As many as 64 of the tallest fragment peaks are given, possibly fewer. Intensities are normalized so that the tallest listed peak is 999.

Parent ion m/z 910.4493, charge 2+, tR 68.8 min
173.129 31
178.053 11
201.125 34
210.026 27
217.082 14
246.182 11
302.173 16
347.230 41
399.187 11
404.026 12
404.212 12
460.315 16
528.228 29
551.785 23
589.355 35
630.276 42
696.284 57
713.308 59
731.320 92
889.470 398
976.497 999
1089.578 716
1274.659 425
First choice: SLTDENALSGNEELTVK (99%)
Formula: C75H126N20O32
Monoisotopic mass: 1818.8847 Da
Error: -0.4 ppm
Intensity explained: 94%
Cleavages seen: 10 of 16
Source protein: Endoplasmin (HSP90B1, P14625)
Organism: Homo sapiens
Precursor neutral mass: 1818.884 Da
Order taken from the database: S1-L2, D4-E5, N6-A7, G10-E12, V16-K17
Annotation: 976.497: y9; 1089.578: y10; 1274.659: y12; 889.470: y8; 731.320: b7; 713.308: b7-18; 347.230: y3; 589.355: y5; 201.125: b2; 173.129: a2; 528.228: b5-18; 460.315: y4; 302.173: b3; 217.082: internal TD; 399.187: b4-18; 246.182: y2

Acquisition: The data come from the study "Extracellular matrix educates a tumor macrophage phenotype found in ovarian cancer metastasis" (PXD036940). The sample under study is from Homo sapiens. The protein sample was treated with trypsin for digestion. Analysis was carried out on Q Exactive.